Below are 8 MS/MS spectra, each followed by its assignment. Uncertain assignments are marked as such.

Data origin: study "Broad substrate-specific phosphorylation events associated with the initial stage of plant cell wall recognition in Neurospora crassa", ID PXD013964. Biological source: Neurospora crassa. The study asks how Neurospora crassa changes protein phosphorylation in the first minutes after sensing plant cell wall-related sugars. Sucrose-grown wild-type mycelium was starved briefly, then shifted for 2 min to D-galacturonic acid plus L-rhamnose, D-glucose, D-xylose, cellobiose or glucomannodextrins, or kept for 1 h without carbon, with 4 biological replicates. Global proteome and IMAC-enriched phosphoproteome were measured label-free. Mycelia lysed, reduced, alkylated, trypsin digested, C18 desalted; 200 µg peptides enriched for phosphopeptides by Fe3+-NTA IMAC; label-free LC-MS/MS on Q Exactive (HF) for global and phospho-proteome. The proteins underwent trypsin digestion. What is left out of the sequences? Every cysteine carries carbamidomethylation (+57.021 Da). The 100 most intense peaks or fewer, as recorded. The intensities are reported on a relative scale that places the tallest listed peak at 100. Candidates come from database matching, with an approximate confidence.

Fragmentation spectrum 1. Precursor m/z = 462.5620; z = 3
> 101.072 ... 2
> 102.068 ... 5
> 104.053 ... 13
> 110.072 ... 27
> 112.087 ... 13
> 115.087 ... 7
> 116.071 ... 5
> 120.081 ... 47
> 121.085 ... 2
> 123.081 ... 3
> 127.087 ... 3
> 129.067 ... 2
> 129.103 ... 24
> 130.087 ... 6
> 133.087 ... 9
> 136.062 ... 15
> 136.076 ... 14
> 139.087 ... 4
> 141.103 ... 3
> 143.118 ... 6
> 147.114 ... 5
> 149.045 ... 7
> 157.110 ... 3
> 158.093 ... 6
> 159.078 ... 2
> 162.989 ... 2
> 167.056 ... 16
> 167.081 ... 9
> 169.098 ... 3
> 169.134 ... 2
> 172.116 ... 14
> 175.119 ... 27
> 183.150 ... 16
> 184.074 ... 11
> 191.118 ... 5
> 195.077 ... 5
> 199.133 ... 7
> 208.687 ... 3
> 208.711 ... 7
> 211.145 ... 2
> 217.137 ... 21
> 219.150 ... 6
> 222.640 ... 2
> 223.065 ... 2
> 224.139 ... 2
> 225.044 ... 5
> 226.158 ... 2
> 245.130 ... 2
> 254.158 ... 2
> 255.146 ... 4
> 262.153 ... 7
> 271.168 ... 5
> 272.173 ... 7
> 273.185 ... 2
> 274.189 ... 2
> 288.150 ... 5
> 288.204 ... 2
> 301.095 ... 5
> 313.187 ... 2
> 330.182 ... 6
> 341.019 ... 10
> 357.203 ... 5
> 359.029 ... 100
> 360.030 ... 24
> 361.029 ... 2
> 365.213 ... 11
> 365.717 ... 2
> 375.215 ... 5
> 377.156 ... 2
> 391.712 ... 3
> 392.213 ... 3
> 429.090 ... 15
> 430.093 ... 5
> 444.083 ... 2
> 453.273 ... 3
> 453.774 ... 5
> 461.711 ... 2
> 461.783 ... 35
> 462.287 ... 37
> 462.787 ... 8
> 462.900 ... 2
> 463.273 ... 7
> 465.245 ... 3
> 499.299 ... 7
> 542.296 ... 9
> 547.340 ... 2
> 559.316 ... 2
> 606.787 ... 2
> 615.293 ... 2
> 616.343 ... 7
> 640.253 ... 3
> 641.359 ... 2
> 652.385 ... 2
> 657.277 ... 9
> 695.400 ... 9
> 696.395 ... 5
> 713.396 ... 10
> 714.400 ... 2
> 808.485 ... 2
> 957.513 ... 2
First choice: RRM[+15.9949]VPTSIS[+79.9663]SR
Probability correct: 0.50
Lower-ranked matches: RRM[+15.9949]VPTS[+79.9663]ISSR 0.20; RRM[+15.9949]VPT[+79.9663]SISSR 0.15
Fragment matches (best match):
- y(1), 175.119
- imm(R-NH3), 112.087
- imm(M), 104.053
- b(4)-NH3, 542.296
- y(2), 262.153
- y(1)-NH3, 158.093
- b(2)++, 157.110
- b(4), 559.316
- y(10)++, 615.293
- y(10)-NH3++, 606.787
- y(2)-NH3, 245.130

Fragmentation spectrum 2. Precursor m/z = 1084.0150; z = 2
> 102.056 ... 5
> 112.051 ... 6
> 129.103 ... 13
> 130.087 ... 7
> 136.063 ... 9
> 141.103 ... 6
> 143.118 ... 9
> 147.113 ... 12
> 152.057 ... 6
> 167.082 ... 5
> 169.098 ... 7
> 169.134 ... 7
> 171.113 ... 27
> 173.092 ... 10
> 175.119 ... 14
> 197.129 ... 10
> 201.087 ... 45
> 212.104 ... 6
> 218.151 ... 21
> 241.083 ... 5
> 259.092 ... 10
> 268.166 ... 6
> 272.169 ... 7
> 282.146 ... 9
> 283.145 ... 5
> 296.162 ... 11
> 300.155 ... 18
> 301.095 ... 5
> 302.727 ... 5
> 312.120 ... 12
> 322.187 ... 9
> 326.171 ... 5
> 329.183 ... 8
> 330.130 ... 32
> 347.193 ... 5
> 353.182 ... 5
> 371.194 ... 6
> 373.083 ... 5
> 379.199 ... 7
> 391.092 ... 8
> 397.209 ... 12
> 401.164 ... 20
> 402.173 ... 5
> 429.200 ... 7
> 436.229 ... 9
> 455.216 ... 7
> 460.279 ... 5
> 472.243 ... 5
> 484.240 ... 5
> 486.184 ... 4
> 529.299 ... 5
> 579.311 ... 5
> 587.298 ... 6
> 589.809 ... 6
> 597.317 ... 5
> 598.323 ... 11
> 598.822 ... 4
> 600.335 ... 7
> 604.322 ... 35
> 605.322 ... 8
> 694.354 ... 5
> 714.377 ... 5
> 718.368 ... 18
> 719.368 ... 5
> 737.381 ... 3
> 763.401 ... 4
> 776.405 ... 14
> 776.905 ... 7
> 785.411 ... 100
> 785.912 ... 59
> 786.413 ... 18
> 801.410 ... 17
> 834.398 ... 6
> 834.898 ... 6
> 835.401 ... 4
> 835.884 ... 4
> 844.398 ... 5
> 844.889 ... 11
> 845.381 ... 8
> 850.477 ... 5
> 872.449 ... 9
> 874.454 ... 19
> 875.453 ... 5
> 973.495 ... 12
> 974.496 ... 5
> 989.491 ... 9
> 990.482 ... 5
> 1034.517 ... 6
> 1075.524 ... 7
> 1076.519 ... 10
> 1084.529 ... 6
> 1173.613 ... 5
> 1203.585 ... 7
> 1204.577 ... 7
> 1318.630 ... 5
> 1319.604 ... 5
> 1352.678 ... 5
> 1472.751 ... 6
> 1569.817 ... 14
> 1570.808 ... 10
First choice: VAEEAPPTTSLTASNAS[+79.9663]LEAK
Probability correct: 0.99
Mods: phosphorylation on S17
Monoisotopic mass: 2166.0093 Da
Precursor error: +2.8 ppm
Fragment matches:
- y(16)-H3PO4++, 785.411
- y(16)-H3PO4++ isotope, 785.912
- int(AEE), 330.130
- b(2), 171.113
- y(2), 218.151
- int(AEEA), 401.164
- y(16)-H3PO4++ 2nd isotope, 786.413
- b(3), 300.155
- y(8)-H3PO4, 801.410
- y(16)-H3PO4, 1569.817
- y(1)-H2O, 129.103
- int(AEE-H2O), 312.120
- int(PPTT), 397.209
- y(10)-H3PO4, 973.495
- y(1), 147.113
- int(PPT), 296.162
- y(16)-H3PO4 isotope, 1570.808
- a(2), 143.118
- b(3)-H2O, 282.146
- y(9)-H3PO4, 872.449
- y(3)-H2O, 329.183
- y(1)-NH3, 130.087
- b(4), 429.200
- y(6)-H3PO4, 600.335
- y(16)++, 834.398
- y(16)++ isotope, 834.898
- y(15)-H3PO4, 1472.751
- y(5)-H3PO4, 529.299
- y(10)-H3PO4 isotope, 974.496
- y(7)-H3PO4, 714.377
- b(7), 694.354
- y(12)-H3PO4, 1173.613
- y(3), 347.193
- imm(E), 102.056
- int(PPTTS), 484.240
- y(4), 460.279
- y(16)++ 2nd isotope, 835.401

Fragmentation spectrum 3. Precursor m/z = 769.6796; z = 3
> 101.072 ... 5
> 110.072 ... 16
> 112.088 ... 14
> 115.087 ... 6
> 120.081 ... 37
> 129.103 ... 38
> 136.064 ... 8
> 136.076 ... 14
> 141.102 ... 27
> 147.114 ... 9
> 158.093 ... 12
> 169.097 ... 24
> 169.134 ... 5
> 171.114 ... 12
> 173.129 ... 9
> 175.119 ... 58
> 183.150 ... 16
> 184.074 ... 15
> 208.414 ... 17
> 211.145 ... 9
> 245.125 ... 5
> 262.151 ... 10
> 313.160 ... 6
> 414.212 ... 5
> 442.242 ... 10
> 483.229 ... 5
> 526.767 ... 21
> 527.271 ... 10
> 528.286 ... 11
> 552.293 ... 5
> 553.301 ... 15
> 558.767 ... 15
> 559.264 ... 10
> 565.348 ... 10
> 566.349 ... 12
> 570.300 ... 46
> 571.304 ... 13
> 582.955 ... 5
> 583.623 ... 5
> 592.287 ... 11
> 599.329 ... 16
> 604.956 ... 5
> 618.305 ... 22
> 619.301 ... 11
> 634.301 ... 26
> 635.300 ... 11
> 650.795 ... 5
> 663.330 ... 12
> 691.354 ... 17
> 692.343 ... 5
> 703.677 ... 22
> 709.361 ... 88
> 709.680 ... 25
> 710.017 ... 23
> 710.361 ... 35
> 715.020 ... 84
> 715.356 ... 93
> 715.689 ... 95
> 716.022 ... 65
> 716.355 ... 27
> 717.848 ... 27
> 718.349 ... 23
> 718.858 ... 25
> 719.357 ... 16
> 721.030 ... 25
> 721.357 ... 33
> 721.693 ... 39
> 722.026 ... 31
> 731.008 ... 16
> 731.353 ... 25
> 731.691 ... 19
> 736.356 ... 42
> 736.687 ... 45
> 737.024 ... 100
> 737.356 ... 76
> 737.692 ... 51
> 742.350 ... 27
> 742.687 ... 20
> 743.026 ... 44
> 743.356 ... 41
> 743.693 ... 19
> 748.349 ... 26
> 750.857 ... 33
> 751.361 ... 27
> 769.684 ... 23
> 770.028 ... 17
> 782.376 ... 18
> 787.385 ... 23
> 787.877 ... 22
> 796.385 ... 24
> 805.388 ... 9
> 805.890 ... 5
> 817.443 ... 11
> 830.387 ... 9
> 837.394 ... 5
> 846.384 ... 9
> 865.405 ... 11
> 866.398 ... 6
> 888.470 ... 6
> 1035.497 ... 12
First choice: APIDRSS[+79.9663]PTWGGRPDQPM[+15.9949]SR
Probability correct: 0.75
Lower-ranked matches: APIDRS[+79.9663]SPTWGGRPDQPM[+15.9949]SR 0.15
Fragment matches (best match):
- p-H3PO4+++, 737.024
- b(7)-H3PO4, 709.361
- p-H3PO4+++ isotope, 737.356
- y(1), 175.119
- p-H3PO4+++ 2nd isotope, 737.692
- y(5)-CH4SO, 570.300
- b(7)-H3PO4 isotope, 710.361
- y(13)++, 750.857
- y(13)-NH3++, 742.350
- y(13)++ isotope, 751.361
- a(2), 141.102
- y(5), 634.301
- p-CH4SO+++, 748.349
- y(13)-CH4SO++, 718.858
- b(2), 169.097
- p+++, 769.684
- y(10)-CH4SO++, 526.767
- y(7)-CH4SO, 782.376
- y(13)-CH4SO++ isotope, 719.357
- y(10)++, 558.767
- b(5), 553.301
- imm(R-NH3), 112.088
- y(5)-CH4SO isotope, 571.304
- y(1)-NH3, 158.093
- y(5) isotope, 635.300
- y(10)-CH4SO++ isotope, 527.271
- y(10)++ isotope, 559.264
- y(4)-CH4SO, 442.242
- y(2), 262.151
- y(7), 846.384
- y(2)-NH3, 245.125
- imm(Q), 101.072

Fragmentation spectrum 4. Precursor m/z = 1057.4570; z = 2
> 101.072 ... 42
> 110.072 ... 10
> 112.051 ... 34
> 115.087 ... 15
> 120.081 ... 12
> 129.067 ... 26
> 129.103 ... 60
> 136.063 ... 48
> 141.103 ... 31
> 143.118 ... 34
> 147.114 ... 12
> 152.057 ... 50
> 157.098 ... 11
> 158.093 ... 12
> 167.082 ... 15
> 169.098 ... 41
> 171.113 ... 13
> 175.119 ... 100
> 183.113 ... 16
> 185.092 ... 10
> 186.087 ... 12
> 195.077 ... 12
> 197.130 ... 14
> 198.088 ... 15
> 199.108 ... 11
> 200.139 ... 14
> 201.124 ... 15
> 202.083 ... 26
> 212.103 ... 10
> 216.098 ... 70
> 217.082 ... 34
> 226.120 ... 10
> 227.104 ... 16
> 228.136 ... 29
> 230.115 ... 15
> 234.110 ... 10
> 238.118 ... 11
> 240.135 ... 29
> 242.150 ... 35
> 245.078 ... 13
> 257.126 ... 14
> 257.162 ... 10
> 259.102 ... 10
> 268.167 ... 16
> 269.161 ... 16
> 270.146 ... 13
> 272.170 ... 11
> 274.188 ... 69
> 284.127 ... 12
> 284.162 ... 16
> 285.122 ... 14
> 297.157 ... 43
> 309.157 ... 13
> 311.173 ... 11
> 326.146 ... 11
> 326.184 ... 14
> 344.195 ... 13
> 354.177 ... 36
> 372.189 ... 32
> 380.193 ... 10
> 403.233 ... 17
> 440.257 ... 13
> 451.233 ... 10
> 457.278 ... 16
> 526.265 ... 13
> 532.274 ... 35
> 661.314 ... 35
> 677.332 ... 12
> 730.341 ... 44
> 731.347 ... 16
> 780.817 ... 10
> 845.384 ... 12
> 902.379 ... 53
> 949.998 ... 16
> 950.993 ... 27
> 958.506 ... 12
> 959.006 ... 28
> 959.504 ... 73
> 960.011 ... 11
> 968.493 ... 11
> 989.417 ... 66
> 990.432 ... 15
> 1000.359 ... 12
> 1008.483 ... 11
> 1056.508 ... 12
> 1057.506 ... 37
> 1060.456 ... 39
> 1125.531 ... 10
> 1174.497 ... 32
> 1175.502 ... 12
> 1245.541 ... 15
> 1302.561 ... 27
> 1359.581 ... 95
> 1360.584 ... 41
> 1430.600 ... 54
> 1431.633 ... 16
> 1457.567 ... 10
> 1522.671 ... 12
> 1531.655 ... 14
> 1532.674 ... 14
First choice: GIGGSLTAGGANASGDS[+79.9663]EEEVR
Probability correct: 0.99
Mods: phosphorylation on S17
Monoisotopic mass: 2112.8961 Da
Precursor error: +1.6 ppm
Fragment matches:
- y(1), 175.119
- y(14)-H3PO4, 1359.581
- int(ASG), 216.098
- y(2), 274.188
- y(9)-H3PO4, 989.417
- y(15)-H3PO4, 1430.600
- y(8)-H3PO4, 902.379
- y(6)-H3PO4, 730.341
- y(14)-H3PO4 isotope, 1360.584
- y(10)-H3PO4, 1060.456
- b(5)-H2O, 354.177
- y(4), 532.274
- y(5), 661.314
- a(2), 143.118
- y(11)-H3PO4, 1174.497
- b(5), 372.189
- b(3), 228.136
- y(13)-H3PO4, 1302.561
- int(GGS), 202.083
- y(3), 403.233
- y(6)-H3PO4 isotope, 731.347
- int(TAG), 230.115
- y(12)-H3PO4, 1245.541
- int(ASG-H2O), 198.088
- y(16)-H3PO4, 1531.655
- int(ANA), 257.126
- a(3), 200.139
- a(5), 344.195
- b(2), 171.113
- y(11)-H3PO4 isotope, 1175.502
- y(8), 1000.359
- int(AGG), 186.087
- y(1)-NH3, 158.093
- p-H3PO4++, 1008.483
- y(2)-NH3, 257.162
- y(14), 1457.567
- int(TAG-H2O), 212.103

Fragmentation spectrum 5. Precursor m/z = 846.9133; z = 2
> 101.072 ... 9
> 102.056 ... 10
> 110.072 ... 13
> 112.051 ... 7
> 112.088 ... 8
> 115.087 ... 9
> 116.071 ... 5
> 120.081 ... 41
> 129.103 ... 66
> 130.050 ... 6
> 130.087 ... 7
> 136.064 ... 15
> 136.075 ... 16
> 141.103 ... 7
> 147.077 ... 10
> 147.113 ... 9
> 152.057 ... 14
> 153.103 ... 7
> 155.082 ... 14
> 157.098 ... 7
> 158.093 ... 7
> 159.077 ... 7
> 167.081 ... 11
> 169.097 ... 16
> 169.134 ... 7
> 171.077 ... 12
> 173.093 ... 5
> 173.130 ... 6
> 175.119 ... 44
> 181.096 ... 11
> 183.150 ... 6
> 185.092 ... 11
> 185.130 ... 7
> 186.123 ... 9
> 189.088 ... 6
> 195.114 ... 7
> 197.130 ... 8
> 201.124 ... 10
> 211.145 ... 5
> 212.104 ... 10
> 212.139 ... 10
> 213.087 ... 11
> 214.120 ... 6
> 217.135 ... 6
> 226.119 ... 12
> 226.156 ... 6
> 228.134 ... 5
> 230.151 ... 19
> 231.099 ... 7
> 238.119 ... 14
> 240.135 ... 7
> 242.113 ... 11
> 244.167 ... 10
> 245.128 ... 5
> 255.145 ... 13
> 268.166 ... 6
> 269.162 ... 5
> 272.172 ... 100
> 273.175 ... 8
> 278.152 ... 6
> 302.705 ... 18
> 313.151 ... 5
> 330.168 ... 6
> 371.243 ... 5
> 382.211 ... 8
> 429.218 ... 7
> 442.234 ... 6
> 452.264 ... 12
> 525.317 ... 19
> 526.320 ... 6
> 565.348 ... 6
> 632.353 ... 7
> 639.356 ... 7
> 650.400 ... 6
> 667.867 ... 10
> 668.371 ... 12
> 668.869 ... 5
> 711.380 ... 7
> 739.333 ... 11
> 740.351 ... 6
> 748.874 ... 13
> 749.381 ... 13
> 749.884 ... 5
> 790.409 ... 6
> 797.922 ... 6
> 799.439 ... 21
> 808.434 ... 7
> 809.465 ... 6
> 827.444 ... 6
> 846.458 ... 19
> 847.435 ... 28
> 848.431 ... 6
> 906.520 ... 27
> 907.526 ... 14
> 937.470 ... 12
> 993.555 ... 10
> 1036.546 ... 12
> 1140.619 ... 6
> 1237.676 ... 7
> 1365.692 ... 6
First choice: TKTEVVEQDLPT[+79.9663]PR
Probability correct: 0.98
Mods: phosphorylation on T12
Monoisotopic mass: 1691.8131 Da
Precursor error: -0.6 ppm
Fragment matches:
- y(2), 272.172
- y(1), 175.119
- b(2), 230.151
- y(2)-NH3, 255.145
- y(4)-H3PO4, 452.264
- y(8)-H3PO4, 937.470
- y(9)-H3PO4, 1036.546
- b(2)-H2O, 212.139
- imm(E), 102.056
- imm(Q), 101.072
- y(2) isotope, 273.175
- imm(R-NH3), 112.088
- y(7)-H3PO4, 808.434
- y(1)-NH3, 158.093
- y(5)-H3PO4, 565.348
- p-H3PO4++, 797.922
- int(TEV), 330.168
- b(4)-H2O, 442.234
- y(12)-H3PO4, 1365.692

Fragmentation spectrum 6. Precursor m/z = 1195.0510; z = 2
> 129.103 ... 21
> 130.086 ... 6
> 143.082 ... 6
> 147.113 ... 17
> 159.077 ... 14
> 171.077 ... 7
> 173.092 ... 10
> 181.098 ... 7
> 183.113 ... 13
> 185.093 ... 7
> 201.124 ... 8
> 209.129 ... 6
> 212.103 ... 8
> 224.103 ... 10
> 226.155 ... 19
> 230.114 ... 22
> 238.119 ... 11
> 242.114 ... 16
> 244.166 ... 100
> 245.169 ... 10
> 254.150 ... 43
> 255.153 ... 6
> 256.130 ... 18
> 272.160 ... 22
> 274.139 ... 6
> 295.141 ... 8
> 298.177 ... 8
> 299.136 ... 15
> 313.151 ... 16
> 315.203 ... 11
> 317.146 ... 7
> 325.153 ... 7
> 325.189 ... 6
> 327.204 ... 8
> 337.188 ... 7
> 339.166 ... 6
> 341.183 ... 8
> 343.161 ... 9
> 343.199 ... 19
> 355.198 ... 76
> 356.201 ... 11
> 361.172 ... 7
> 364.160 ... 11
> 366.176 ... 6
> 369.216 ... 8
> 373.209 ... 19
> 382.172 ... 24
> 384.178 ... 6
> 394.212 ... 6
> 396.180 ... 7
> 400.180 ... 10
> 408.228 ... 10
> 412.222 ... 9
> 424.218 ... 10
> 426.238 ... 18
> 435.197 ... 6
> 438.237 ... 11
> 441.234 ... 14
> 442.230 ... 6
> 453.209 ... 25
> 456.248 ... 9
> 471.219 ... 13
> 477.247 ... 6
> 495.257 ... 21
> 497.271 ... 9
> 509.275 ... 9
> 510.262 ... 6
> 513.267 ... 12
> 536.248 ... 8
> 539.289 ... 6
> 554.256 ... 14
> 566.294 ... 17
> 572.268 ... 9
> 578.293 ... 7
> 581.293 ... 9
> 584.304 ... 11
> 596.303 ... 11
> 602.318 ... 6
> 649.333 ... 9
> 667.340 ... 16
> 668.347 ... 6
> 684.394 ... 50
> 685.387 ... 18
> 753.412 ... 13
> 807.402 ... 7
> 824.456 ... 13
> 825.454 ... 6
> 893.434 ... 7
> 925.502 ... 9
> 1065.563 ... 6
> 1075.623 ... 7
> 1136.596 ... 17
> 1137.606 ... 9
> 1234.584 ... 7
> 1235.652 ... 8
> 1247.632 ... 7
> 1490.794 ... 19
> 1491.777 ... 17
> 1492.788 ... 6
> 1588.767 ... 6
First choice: LSAASTATPSAVAS[+79.9663]ATAS[+79.9663]PTLEPK
Probability correct: 0.70
Lower-ranked matches: LSAASTAT[+79.9663]PSAVASATAS[+79.9663]PTLEPK 0.15; LSAASTATPS[+79.9663]AVASATAS[+79.9663]PTLEPK 0.05
Fragment matches (best match):
- y(2), 244.166
- y(3)-H2O, 355.198
- y(6), 684.394
- b(3)-H2O, 254.150
- b(3), 272.160
- int(SAA), 230.114
- y(1)-H2O, 129.103
- y(3), 373.209
- y(2)-H2O, 226.155
- b(4), 343.199
- int(PSAVA), 426.238
- int(PSA), 256.130
- y(1), 147.113
- int(PTLE), 441.234
- y(8)-H3PO4, 824.456
- b(2)-H2O, 183.113
- y(7)-H3PO4, 753.412
- b(6)-H2O, 513.267
- y(3)-H2O isotope, 356.201
- a(4), 315.203
- int(PSA-H2O), 238.119
- b(7)-H2O, 584.304
- y(2) isotope, 245.169
- b(5)-H2O, 412.222
- y(9)-H3PO4, 925.502
- b(2), 201.124
- int(SAA-H2O), 212.103
- int(SAAS), 317.146
- int(STAT), 361.172
- y(12)-H3PO4, 1234.584
- b(4)-H2O, 325.189
- int(TAT), 274.139
- y(16)-H3PO4, 1588.767
- b(7), 602.318
- b(3)-H2O isotope, 255.153
- y(1)-NH3, 130.086
- y(8)-H3PO4 isotope, 825.454

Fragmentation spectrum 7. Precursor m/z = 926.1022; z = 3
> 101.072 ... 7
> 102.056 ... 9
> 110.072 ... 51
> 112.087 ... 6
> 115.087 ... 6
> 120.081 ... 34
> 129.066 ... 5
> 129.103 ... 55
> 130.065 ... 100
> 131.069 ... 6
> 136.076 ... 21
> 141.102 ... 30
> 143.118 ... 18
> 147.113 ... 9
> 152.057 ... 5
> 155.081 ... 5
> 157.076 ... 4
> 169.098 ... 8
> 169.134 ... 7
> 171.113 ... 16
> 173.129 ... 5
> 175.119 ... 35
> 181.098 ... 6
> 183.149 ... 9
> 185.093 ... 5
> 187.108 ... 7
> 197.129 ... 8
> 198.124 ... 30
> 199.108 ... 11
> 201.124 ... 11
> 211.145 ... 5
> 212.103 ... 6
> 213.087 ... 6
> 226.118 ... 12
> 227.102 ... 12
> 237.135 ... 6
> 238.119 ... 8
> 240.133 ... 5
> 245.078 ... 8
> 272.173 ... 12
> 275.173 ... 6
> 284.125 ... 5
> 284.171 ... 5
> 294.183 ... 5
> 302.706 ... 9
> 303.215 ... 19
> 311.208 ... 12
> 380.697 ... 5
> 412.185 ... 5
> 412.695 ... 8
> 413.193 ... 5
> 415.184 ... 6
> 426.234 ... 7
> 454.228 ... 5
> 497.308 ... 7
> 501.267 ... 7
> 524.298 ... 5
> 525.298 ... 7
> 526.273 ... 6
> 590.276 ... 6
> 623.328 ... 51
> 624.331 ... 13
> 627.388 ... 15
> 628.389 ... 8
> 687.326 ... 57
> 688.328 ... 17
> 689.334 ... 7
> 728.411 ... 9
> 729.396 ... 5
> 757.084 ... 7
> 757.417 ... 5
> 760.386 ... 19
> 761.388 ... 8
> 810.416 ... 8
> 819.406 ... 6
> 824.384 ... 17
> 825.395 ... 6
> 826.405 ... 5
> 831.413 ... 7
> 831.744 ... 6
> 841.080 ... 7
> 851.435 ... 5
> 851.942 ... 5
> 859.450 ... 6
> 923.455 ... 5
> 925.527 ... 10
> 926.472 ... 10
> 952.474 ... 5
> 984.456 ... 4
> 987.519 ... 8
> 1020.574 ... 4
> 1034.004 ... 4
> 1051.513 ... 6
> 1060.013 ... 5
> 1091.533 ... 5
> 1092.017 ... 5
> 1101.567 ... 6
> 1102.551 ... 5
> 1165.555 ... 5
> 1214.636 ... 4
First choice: VSS[+79.9663]KIDVSDKTEELNGAVHPGM[+15.9949]NPR
Probability correct: 0.75
Lower-ranked matches: VS[+79.9663]SKIDVSDKTEELNGAVHPGM[+15.9949]NPR 0.20
Fragment matches (best match):
- y(6), 687.326
- y(6)-CH4SO, 623.328
- imm(H), 110.072
- y(1), 175.119
- y(7)-CH4SO, 760.386
- y(7), 824.384
- y(6) isotope, 688.328
- y(6)-CH4SO isotope, 624.331
- y(2), 272.173
- imm(E), 102.056
- y(10)-CH4SO, 987.519
- y(7)++, 412.695
- b(2)-H2O, 169.098
- y(7)-CH4SO isotope, 761.388
- b(2), 187.108
- b(5)-H3PO4, 497.308
- y(6) 2nd isotope, 689.334
- y(5), 590.276
- y(8)-CH4SO, 859.450
- imm(R-NH3), 112.087
- y(5)-CH4SO, 526.273
- y(10), 1051.513
- y(7)++ isotope, 413.193
- y(7)-CH4SO++, 380.697
- y(11), 1165.555
- y(8), 923.455
- y(12)-CH4SO, 1214.636
- y(19)++, 1034.004

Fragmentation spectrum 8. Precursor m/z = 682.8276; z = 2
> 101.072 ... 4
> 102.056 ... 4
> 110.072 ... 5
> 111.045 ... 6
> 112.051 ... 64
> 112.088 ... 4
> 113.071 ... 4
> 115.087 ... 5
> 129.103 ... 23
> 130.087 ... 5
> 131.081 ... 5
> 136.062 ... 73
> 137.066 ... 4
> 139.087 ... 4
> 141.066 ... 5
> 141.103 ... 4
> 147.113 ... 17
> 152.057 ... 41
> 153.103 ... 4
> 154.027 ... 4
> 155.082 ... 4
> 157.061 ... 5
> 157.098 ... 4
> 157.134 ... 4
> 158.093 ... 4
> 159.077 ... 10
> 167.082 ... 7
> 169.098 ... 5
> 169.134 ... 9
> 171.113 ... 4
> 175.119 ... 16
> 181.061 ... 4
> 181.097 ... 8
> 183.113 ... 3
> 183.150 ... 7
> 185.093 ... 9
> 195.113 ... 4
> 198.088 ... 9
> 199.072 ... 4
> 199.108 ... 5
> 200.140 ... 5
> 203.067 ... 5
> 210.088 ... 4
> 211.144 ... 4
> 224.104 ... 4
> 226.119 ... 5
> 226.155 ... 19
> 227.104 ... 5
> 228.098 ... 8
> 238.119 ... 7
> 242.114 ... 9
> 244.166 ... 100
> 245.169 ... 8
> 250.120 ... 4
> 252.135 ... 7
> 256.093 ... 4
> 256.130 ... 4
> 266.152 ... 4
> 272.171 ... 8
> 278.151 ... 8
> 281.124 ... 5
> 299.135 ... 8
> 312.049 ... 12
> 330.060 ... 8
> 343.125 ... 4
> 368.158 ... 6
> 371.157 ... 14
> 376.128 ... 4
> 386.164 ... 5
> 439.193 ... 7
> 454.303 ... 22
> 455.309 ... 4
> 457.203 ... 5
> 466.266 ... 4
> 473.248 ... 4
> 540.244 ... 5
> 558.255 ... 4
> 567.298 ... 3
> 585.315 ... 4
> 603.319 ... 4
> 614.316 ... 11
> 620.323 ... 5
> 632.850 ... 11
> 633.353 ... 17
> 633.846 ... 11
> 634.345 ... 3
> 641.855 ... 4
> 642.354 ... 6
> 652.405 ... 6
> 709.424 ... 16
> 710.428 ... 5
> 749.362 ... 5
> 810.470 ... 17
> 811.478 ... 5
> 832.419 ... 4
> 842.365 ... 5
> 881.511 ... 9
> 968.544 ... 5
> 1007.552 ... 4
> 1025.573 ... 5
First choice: TGT[+79.9663]GSATGPTPLPK
Probability correct: 0.80
Lower-ranked matches: T[+79.9663]GTGSATGPTPLPK 0.15
Fragment matches (best match):
- y(2), 244.166
- y(1)-H2O, 129.103
- y(4), 454.303
- y(2)-H2O, 226.155
- y(8), 810.470
- y(1), 147.113
- y(7), 709.424
- b(2), 159.077
- y(9), 881.511
- b(3)-H3PO4, 242.114
- b(4)-H3PO4, 299.135
- y(2) isotope, 245.169
- int(TGP-H2O), 238.119
- y(6), 652.405
- b(6)-H3PO4, 457.203
- y(1)-NH3, 130.087
- a(2), 131.081
- b(2)-H2O, 141.066
- y(11), 1025.573
- b(5)-H3PO4, 386.164
- y(10), 968.544
- y(8) isotope, 811.478
- y(7) isotope, 710.428
- y(11)-H2O, 1007.552
- int(TGP), 256.130
- b(7)-H3PO4, 558.255
- y(4) isotope, 455.309